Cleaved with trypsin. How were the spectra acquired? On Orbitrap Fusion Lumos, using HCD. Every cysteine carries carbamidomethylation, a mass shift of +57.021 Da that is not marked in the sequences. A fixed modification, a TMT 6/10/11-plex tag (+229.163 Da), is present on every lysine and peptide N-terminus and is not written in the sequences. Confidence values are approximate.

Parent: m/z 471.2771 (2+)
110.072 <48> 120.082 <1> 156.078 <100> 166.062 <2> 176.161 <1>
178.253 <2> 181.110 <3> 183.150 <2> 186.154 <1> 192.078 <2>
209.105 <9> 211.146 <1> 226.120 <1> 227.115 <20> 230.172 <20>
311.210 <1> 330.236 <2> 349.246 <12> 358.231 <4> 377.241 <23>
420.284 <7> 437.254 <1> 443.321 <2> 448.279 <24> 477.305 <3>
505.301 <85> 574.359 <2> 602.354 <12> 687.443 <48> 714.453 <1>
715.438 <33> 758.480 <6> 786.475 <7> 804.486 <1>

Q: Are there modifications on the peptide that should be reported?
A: No modification to report.

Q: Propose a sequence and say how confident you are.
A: FAGPLAH
ID confidence: 0.99

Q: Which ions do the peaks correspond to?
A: immonium H 110.072, immonium F 120.082, y1 156.078, internal PL-CO 183.150, y2-H2O 209.105, internal PL 211.146, internal AGP 226.120, y2 227.115, cleaved tag 230.172, a1 349.246, b1 377.241, a2 420.284, y4 437.254, b2 448.279, a3 477.305, b3 505.301, a4 574.359, b4 602.354, a5 687.443, b5 715.438, a6 758.480, b6 786.475

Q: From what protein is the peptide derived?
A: Nitrate reductase (Dhaf_0550, B8FUX1), residues 336 to 342.